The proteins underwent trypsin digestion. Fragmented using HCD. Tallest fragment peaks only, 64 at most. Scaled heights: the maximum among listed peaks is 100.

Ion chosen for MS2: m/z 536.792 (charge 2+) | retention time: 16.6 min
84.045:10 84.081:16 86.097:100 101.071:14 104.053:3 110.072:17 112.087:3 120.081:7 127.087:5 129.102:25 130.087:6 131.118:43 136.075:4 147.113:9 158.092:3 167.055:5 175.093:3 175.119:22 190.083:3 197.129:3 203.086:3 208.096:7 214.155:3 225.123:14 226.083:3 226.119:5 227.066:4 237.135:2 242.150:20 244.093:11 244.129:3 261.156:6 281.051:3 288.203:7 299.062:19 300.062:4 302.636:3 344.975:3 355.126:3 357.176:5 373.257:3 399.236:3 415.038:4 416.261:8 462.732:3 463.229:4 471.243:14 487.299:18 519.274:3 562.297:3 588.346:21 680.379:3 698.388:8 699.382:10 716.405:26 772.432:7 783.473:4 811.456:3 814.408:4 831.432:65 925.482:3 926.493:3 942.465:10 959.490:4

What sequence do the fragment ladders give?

From precursor m/z 536.792 and charge 2+, the neutral mass comes to 1071.569 Da.

y ions read from the C-terminal end; the starting point is water plus a proton (19.018):
y1 175.119: +156.101 = R
y2 288.203: +113.084 = L/I
y3 416.261: +128.058 = Q
y4 487.299: +71.038 = A
y5 588.346: +101.047 = T
y6 716.405: +128.059 = Q
y7 831.432: +115.027 = D
y8 959.490: +128.058 = Q
From the last y ion to the whole peptide (MH+): 113.09 = L/I

Reading the b ions from the N-terminus, with a proton (1.007) as the start:
b2 242.150: +241.143 = perhaps L/I + Q (order unknown)
b3 357.176: +115.026 = D

Assigned peptide LQDQTAQIR, theoretical mass 1071.567 Da. The masses do not tell L from I, so that choice is not read from the ladders.

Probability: 99%
Assigned peaks: 84.045 -> imm Q-17; 86.097 -> imm L/I; 101.071 -> imm Q; 112.087 -> imm R-17; 158.092 -> y1-17; 175.119 -> y1; 214.155 -> a2; 225.123 -> b2-17; 242.150 -> b2; 244.093 -> internal QD; 288.203 -> y2; 357.176 -> b3; 399.236 -> y3-17; 416.261 -> y3; 471.243 -> y8-18^2+; 487.299 -> y4; 588.346 -> y5; 698.388 -> y6-18; 699.382 -> y6-17; 716.405 -> y6; 814.408 -> y7-17; 831.432 -> y7; 942.465 -> y8-17; 959.490 -> y8